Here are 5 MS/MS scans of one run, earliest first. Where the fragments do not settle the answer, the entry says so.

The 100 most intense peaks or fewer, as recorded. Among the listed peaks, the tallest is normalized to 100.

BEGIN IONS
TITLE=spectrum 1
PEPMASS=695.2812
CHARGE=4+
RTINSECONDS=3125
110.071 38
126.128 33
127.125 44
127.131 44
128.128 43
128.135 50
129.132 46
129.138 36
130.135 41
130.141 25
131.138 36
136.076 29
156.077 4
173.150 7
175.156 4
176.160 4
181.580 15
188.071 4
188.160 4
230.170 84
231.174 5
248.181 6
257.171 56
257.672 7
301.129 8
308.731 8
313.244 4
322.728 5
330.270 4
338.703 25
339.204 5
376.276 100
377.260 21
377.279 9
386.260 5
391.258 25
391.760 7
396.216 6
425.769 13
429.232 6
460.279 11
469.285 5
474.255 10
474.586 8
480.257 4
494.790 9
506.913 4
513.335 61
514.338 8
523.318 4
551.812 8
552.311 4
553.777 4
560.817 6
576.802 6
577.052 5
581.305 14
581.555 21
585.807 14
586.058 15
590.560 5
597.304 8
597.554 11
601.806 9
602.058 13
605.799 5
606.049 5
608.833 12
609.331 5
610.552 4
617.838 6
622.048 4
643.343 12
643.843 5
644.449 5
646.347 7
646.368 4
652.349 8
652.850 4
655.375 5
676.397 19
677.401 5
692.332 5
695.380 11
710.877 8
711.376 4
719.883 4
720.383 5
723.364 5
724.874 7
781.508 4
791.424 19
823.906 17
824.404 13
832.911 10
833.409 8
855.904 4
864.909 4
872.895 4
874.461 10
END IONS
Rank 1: (+229.16)-GK(+229.16)HS(+79.97)SS(+79.97)NNS(+79.97)Y(+79.97)M(+15.99)DYHK(+229.16)
Confidence: 40%
Lower-ranked matches: (+229.16)-GK(+229.16)HSS(+79.97)S(+79.97)NNS(+79.97)Y(+79.97)M(+15.99)DYHK(+229.16) [25%]; (+229.16)-GK(+229.16)HS(+79.97)S(+79.97)S(+79.97)NNS(+79.97)YM(+15.99)DYHK(+229.16) [20%]; (+229.16)-GK(+229.16)HS(+79.97)S(+79.97)S(+79.97)NNSY(+79.97)M(+15.99)DYHK(+229.16) [5%]
Source protein: Heat shock protein 86 family protein (PF3D7_0708500, Q8IC04)
Peak labels, taking the likeliest candidate: H immonium 110.071; reporter 126.128; reporter 127.125; reporter 127.131; reporter 128.128; reporter 128.135; reporter 129.132; reporter 129.138; reporter 130.135; reporter 130.141; reporter 131.138; Y immonium 136.076; cleaved tag 230.170; cleaved tag+i 231.174; y_2²⁺ 257.171; y_2²⁺+i 257.672; int. YH 301.129; b_2²⁺ 322.728; y_3²⁺ 338.703; y_3²⁺+i 339.204; y_1 376.276; y_1+i 377.279; b_3²⁺ 391.258; b_3²⁺+i 391.760; y_4²⁺ 396.216; b_4-H3PO4²⁺ 425.769; b_5-H3PO4²⁺ 469.285; y_2 513.335; y_2+i 514.338; b_2 644.449; y_3 676.397; y_3+i 677.401; b_3 781.508; y_4 791.424; y_5-CH4SO 874.461

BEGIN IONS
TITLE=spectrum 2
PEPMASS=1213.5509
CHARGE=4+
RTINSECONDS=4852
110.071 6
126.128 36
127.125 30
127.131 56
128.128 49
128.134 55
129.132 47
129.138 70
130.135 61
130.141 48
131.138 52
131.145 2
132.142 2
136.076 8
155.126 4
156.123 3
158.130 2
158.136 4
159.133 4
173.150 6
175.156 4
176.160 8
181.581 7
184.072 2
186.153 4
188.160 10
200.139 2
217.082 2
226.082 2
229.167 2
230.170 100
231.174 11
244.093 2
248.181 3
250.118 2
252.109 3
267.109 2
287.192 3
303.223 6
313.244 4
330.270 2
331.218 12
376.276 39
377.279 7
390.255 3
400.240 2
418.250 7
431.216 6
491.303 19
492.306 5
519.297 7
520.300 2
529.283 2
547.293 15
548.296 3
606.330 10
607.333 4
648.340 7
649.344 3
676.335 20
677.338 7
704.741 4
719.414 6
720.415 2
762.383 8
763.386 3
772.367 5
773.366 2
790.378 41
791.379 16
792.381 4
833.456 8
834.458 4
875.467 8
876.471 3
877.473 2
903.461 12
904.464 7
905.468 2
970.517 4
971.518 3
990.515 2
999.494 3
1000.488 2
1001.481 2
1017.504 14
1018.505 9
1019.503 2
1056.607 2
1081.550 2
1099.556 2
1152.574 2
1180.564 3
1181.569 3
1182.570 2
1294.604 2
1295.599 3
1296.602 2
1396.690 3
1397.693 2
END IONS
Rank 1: (+229.16)-TSEENINYNS(+79.97)NNS(+79.97)NENSVQDK(+229.16)K(+229.16)S(+79.97)VEEHNIDDK(+229.16)
Confidence: 40%
Lower-ranked matches: (+229.16)-TSEENINYNS(+79.97)NNSNENS(+79.97)VQDK(+229.16)K(+229.16)S(+79.97)VEEHNIDDK(+229.16) [35%]; (+229.16)-TSEENINYNSNNS(+79.97)NENS(+79.97)VQDK(+229.16)K(+229.16)S(+79.97)VEEHNIDDK(+229.16) [20%]
Source protein: RNA-binding protein musashi, putative (PF3D7_0916700, Q8I2Y5)
Peak labels, taking the likeliest candidate: H immonium 110.071; reporter 126.128; reporter 127.125; reporter 127.131; reporter 128.128; reporter 128.134; reporter 129.132; reporter 129.138; reporter 130.135; reporter 130.141; reporter 131.138; reporter 131.145; reporter+i 132.142; Y immonium 136.076; int. SE 217.082; int. EN-H2O 226.082; cleaved tag 230.170; cleaved tag+i 231.174; int. EN 244.093; int. HN 252.109; int. EH 267.109; a_1 303.223; b_1 331.218; y_1 376.276; y_1+i 377.279; a_2 390.255; b_2-H2O 400.240; b_2 418.250; y_2 491.303; y_2+i 492.306; a_3 519.297; a_3+i 520.300; b_3-H2O 529.283; b_3 547.293; b_3+i 548.296; y_3 606.330; y_3+i 607.333; a_4 648.340; a_4+i 649.344; b_4 676.335; b_4+i 677.338; y_4 719.414; y_4+i 720.415; a_5 762.383; a_5+i 763.386; b_5-H2O 772.367; b_5-H2O+i 773.366; b_5 790.378; b_5+i 791.379; b_5+2i 792.381; y_5 833.456; y_5+i 834.458; a_6 875.467; a_6+i 876.471; a_6+2i 877.473; b_6 903.461; b_6+i 904.464; b_6+2i 905.468; y_6 970.517; y_6+i 971.518; b_7-H2O 999.494; b_7 1017.504; b_7+i 1018.505; b_7+2i 1019.503; y_7-H2O 1081.550; y_7 1099.556; a_8 1152.574; b_8 1180.564; b_8+i 1181.569; b_8+2i 1182.570; b_9 1294.604; y_10-H3PO4 1396.690; y_10-H3PO4+i 1397.693

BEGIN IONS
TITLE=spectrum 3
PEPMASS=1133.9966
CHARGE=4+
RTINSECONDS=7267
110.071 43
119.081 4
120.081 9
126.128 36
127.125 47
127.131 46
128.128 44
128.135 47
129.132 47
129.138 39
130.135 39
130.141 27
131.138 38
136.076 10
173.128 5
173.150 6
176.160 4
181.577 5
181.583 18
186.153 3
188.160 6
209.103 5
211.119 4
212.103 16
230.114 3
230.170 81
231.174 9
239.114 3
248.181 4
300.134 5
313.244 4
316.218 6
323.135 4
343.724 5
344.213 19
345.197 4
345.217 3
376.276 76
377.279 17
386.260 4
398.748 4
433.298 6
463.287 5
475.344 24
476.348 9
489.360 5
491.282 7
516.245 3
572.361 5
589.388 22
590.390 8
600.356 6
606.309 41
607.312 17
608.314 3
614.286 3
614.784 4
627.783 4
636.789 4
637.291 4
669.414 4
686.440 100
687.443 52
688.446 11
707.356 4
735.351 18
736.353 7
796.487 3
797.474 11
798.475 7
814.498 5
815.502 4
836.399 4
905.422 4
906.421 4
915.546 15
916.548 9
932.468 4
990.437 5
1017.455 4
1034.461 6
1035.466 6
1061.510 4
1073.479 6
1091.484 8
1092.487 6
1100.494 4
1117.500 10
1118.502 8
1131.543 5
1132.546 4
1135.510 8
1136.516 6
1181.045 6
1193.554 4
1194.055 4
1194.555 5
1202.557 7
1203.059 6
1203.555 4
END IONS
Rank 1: (+229.16)-NFDETSETHAES(+79.97)ATRPFGVDGY(+79.97)S(+79.97)SESFSITQPNVK(+229.16)
Confidence: 15%
Lower-ranked matches: (+229.16)-NFDETSETHAES(+79.97)ATRPFGVDGY(+79.97)SS(+79.97)ESFSITQPNVK(+229.16) [15%]; (+229.16)-NFDETSETHAES(+79.97)ATRPFGVDGY(+79.97)SSES(+79.97)FSITQPNVK(+229.16) [10%]; (+229.16)-NFDETSETHAESAT(+79.97)RPFGVDGY(+79.97)S(+79.97)SESFSITQPNVK(+229.16) [10%]
Peak labels, taking the likeliest candidate: H immonium 110.071; F immonium 120.081; reporter 126.128; reporter 127.125; reporter 127.131; reporter 128.128; reporter 128.135; reporter 129.132; reporter 129.138; reporter 130.135; reporter 130.141; reporter 131.138; Y immonium 136.076; int. HA 209.103; int. TH-CO 211.119; int. PN 212.103; int. TQ 230.114; cleaved tag 230.170; cleaved tag+i 231.174; int. TH 239.114; a_1 316.218; y_4²⁺ 343.724; b_1 344.213; b_1+i 345.217; y_1 376.276; y_1+i 377.279; a_2 463.287; y_2 475.344; y_2+i 476.348; b_2 491.282; int. PFGVD 516.245; y_3-NH3 572.361; y_3 589.388; y_3+i 590.390; b_3 606.309; b_3+i 607.312; b_3+2i 608.314; b_9-H2O²⁺ 636.789; b_9-H2O²⁺+i 637.291; y_4-NH3 669.414; y_4 686.440; y_4+i 687.443; y_4+2i 688.446; a_4 707.356; b_4 735.351; b_4+i 736.353; y_5-NH3 797.474; y_5-NH3+i 798.475; y_5 814.498; y_5+i 815.502; b_5 836.399; b_6-H2O 905.422; b_6-H2O+i 906.421; y_6 915.546; y_6+i 916.548; b_7-H2O 1034.461; b_7-H2O+i 1035.466

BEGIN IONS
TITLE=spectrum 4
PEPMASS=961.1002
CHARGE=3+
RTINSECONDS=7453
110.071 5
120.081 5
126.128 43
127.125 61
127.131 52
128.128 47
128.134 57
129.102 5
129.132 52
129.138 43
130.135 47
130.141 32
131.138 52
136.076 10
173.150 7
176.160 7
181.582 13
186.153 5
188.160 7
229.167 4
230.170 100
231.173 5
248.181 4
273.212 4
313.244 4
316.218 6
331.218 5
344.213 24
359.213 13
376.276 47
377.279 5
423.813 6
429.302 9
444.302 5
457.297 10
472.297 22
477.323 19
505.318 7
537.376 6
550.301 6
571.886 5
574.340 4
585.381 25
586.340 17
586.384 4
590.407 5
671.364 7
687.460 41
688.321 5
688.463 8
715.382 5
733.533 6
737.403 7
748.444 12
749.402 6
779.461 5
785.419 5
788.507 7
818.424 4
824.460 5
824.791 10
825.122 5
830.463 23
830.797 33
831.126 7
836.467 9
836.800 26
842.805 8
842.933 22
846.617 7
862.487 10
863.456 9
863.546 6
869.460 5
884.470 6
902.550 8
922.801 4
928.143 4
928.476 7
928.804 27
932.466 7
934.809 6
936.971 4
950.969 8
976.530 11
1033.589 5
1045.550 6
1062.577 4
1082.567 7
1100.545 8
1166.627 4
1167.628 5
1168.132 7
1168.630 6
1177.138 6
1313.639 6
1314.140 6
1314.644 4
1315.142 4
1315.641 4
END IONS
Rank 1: (+229.16)-NIEYS(+79.97)NS(+79.97)SY(+79.97)NS(+79.97)NIIK(+229.16)K(+229.16)
Confidence: 50%
Lower-ranked matches: (+229.16)-NIEYS(+79.97)NS(+79.97)S(+79.97)YNS(+79.97)NIIK(+229.16)K(+229.16) [40%]; (+229.16)-NIEYS(+79.97)NSS(+79.97)Y(+79.97)NS(+79.97)NIIK(+229.16)K(+229.16) [10%]
Source protein: Uncharacterized protein (PF3D7_1440000, Q8IL70)
Peak labels, taking the likeliest candidate: reporter 126.128; reporter 127.125; reporter 127.131; reporter 128.128; reporter 128.134; reporter 129.132; reporter 129.138; reporter 130.135; reporter 130.141; reporter 131.138; Y immonium 136.076; cleaved tag 230.170; cleaved tag+i 231.173; a_1 316.218; b_1 344.213; y_1 376.276; y_1+i 377.279; y_3²⁺ 423.813; a_2 429.302; b_2 457.297; y_5²⁺ 537.376; y_6-H3PO4²⁺ 571.886; b_3 586.340; y_2 733.533; b_4 749.402; b_5-H3PO4 818.424; y_9²⁺ 842.933; y_3 846.617; b_6-H3PO4 932.466

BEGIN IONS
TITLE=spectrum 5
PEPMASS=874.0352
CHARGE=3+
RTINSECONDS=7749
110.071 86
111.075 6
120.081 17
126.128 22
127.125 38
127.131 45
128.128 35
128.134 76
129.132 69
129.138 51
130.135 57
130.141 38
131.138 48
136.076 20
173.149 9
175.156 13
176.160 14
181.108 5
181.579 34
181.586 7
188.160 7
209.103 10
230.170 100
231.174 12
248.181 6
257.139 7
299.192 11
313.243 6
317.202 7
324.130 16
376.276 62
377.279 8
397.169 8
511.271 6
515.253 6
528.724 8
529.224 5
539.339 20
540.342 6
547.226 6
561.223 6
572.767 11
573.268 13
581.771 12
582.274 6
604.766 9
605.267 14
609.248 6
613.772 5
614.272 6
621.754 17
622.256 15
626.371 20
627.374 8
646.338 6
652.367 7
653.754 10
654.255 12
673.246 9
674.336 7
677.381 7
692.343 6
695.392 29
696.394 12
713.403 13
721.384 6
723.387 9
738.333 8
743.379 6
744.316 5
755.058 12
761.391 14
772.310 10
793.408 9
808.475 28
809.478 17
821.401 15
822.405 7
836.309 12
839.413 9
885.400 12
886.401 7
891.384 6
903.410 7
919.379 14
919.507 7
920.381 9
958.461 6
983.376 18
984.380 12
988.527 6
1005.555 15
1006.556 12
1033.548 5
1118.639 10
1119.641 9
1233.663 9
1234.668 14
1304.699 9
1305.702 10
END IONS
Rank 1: (+229.16)-S(+79.97)M(+15.99)EYFHADIS(+79.97)QIS(+79.97)SYK(+229.16)
Confidence: 95%
Modifications: a TMT 6/10/11-plex tag on the N-terminus, phosphorylation on S1, oxidation on M2, phosphorylation on S10, phosphorylation on S13 and a TMT 6/10/11-plex tag on K16
Chemical formula: C101[13C]8H167N22[15N]2O42P3S
Error: +1.0 ppm
Cleavages seen: 8 of 15
Source protein: Major facilitator superfamily domain-containing protein, putative (PF3D7_1203400, Q8I611)
Peak labels: H immonium 110.071; H immonium+i 111.075; F immonium 120.081; reporter 126.128; reporter 127.125; reporter 127.131; reporter 128.128; reporter 128.134; reporter 129.132; reporter 129.138; reporter 130.135; reporter 130.141; reporter 131.138; Y immonium 136.076; cleaved tag 230.170; cleaved tag+i 231.174; int. HAD 324.130; y_1 376.276; y_1+i 377.279; b_1 397.169; y_2 539.339; y_2+i 540.342; b_8-H3PO4²⁺ 604.766; b_8-H3PO4²⁺+i 605.267; b_3-CH4SO 609.248; y_3 626.371; y_3+i 627.374; b_8²⁺ 653.754; b_8²⁺+i 654.255; b_3 673.246; y_4-H3PO4 695.392; y_4-H3PO4+i 696.394; b_4-H3PO4 738.333; b_4-CH4SO 772.310; y_5-H3PO4 808.475; y_5-H3PO4+i 809.478; b_4 836.309; b_5-H3PO4 885.400; b_5-H3PO4+i 886.401; b_5-CH4SO 919.379; b_5-CH4SO+i 920.381; b_5 983.376; b_5+i 984.380

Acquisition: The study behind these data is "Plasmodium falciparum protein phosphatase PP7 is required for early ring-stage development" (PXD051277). Organism: Plasmodium falciparum 3D7. Sample conditions: strain: 3D7 DiCre PP7-HA:loxP; material: schizonts (saponin-lysed parasite pellet); medium: RPMI 1640 with Albumax II in human erythrocytes; extract: SMOAC phosphopeptide enrichment, basic reversed-phase fractionation; tmt channels: vehicle (DMSO) vs rapamycin-induced PP7 disruption, 5 each; fraction: fraction 4. The digestion used trypsin. Measured on Orbitrap Eclipse (HCD).